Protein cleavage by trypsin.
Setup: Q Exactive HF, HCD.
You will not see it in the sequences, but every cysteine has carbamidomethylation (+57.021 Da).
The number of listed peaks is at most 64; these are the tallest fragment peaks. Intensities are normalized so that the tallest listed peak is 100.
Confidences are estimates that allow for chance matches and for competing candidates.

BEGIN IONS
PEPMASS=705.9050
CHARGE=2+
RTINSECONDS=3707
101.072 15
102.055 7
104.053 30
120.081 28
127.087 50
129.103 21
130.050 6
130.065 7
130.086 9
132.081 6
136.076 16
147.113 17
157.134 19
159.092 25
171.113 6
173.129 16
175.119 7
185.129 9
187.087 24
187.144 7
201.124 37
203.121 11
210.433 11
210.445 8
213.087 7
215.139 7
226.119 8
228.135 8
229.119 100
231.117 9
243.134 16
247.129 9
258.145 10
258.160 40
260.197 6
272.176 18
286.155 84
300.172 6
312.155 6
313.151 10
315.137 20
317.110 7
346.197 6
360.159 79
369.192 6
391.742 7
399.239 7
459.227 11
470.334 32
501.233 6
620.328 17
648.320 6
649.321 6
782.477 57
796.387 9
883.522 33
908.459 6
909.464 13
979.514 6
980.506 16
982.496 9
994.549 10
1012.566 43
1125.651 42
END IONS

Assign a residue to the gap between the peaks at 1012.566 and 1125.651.
The gap equals 113.085 and corresponds to leucine or isoleucine (L/I), which has a residue mass of 113.084.

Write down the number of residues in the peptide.
The peptide is 12 residues long.

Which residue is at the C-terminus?
It is lysine (K).

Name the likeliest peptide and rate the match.
VWIETPTNPLLK
Reliability: 99%

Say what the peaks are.
- 102.055: imm E
- 129.103: y1-H2O+
- 130.086: y1-NH3+
- 147.113: y1+
- 159.092: imm W
- 258.160: a2+
- 260.197: y2+
- 286.155: b2+
- 313.151: internal-PTN
- 391.742: y7++
- 399.239: b3+
- 470.334: y4+
- 782.477: y7+
- 883.522: y8+
- 994.549: y9-H2O+
- 1012.566: y9+
- 1125.651: y10+